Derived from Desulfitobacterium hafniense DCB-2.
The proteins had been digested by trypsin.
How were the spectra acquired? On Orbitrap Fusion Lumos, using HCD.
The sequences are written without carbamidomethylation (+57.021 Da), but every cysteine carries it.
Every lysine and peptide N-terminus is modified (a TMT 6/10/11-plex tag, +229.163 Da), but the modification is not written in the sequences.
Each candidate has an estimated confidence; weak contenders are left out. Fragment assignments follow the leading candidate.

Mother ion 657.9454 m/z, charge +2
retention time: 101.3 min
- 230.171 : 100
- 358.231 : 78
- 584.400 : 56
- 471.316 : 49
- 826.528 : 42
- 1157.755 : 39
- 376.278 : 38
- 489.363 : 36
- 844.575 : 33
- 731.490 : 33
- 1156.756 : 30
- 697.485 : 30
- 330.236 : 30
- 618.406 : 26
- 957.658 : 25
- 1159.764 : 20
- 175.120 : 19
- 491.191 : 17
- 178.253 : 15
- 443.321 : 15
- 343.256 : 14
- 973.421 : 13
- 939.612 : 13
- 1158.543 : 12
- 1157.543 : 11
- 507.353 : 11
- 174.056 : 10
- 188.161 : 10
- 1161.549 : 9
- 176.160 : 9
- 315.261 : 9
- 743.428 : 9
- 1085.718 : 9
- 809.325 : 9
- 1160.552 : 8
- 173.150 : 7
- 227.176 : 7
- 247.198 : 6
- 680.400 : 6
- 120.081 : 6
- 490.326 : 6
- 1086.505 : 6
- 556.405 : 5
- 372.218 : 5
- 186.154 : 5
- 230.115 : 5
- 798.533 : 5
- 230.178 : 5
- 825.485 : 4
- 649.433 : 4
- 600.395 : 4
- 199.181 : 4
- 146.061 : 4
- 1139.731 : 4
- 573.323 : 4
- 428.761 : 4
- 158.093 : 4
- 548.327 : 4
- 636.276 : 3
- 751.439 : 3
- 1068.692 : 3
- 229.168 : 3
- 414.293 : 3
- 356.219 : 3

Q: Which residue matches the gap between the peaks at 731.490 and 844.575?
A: Gap of 113.085 observed, consistent with residue mass 113.084 for leucine or isoleucine (L/I).

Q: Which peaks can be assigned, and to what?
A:
199.18 internal-IL-CO
227.18 internal-IL
230.17 cleaved tag
330.24 a1+
356.22 internal-LLE
358.23 b1+
376.28 y1+
443.32 a2+
471.32 b2+
489.36 y2+
556.41 a3+
584.40 b3+
600.40 y3-H2O+
618.41 y3+
649.43 p-NH3++
697.49 b4+
731.49 y4+
798.53 a5+
826.53 b5+
844.58 y5+
939.61 b6+
957.66 y6+

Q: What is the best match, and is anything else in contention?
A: QILLELK
How sure: almost certain

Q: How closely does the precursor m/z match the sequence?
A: The m/z calculates to 657.9417, so the error is +5.6 ppm.

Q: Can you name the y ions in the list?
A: y1, y2, y3, y4, y5 and y6.

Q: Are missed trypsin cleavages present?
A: There are none.